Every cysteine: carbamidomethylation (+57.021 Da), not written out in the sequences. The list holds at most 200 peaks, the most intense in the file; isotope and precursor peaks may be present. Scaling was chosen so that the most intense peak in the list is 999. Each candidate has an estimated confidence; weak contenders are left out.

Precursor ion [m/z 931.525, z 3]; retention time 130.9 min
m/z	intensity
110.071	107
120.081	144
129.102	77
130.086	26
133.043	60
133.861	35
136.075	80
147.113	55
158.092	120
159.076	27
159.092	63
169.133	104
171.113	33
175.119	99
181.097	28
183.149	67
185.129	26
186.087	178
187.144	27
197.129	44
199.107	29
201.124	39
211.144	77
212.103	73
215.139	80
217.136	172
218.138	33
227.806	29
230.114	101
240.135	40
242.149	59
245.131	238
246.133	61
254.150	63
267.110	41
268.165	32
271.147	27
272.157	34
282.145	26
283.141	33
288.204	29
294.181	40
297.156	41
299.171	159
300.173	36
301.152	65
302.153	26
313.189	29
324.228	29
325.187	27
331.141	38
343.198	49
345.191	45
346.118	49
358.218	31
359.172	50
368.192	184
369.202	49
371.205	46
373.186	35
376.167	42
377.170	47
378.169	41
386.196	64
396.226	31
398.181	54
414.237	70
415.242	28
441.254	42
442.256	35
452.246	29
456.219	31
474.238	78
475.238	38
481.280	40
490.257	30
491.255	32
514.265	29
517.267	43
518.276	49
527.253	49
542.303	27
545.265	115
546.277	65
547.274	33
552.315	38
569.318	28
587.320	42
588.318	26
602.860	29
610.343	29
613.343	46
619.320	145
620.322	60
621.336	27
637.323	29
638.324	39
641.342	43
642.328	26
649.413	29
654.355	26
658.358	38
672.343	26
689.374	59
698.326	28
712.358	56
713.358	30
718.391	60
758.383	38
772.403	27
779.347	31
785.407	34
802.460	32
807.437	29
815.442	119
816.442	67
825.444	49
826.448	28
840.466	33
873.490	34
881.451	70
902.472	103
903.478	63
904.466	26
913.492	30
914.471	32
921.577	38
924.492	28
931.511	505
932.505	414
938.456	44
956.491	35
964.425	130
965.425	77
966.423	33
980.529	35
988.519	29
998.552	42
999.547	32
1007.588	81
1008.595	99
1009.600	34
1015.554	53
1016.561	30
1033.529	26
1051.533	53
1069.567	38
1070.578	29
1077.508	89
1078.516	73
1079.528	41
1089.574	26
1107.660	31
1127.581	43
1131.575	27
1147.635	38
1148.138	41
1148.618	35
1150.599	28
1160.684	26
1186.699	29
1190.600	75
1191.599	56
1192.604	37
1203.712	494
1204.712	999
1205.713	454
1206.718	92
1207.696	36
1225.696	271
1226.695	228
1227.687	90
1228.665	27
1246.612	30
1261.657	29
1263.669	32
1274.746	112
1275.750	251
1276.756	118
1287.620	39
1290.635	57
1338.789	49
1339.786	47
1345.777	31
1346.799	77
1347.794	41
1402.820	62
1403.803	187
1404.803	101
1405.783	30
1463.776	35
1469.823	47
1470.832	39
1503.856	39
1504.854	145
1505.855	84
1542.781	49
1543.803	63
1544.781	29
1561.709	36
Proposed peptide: NAISLPTIGGSQALMLPLLSPVTFHSK (highly likely)
Mods: none | Elemental formula: C127H210N32O36S | Intensity explained: 21% | Backbone bonds with an ion: 14 of 26 | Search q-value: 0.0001 | From protein: Cdc42 effector protein 3 (Cdc42ep3, Q9CQC5) | Taxon: Mus musculus
Fragment assignments:
- y1, 147.113
- y3, 371.205
- y4, 518.276
- y5, 619.320
- y6, 718.391
- y7, 815.442
- y8, 902.472
- y9, 1015.554
- y11, 1225.696
- y11^2, 613.343
- y12, 1338.789
- y13, 1469.823
- y22^2, 1147.635
- b2, 186.087
- b3, 299.171
- y1-H2O, 129.102
- y1-NH3, 130.086
- y11-H2O, 1207.696
- b3-NH3, 282.145
- b4-H2O, 368.192
- b5-H2O, 481.280
- a2, 158.092
- QAL internal, 313.189
- LPL internal, 324.228
- Imm-H, 110.071
- Imm-F, 120.081
- b3 M+1, 300.173
- y5 M+1, 620.322
- y7 M+1, 816.442
- y8 M+1, 903.478
- y9 M+1, 1016.561
- y22^2 M+1, 1148.138
- y11 M+1, 1226.695
- y12 M+1, 1339.786
- y13 M+1, 1470.832
Looks chimeric with: LMITGAAPVSATVLTFLR/2 at m/z 931.03, with y1 175.119, b2 245.131, y2 288.204, b3 358.218, b6 587.320, b7 658.358, y9 1007.588, y11 1203.712, y12 1274.746, y13 1345.777, y15 1503.856

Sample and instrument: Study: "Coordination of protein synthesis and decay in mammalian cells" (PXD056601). The analysed material came from Mus musculus. Digestion protease: trypsin. The instrument in this experiment was Orbitrap Exploris 480; ions were fragmented by HCD.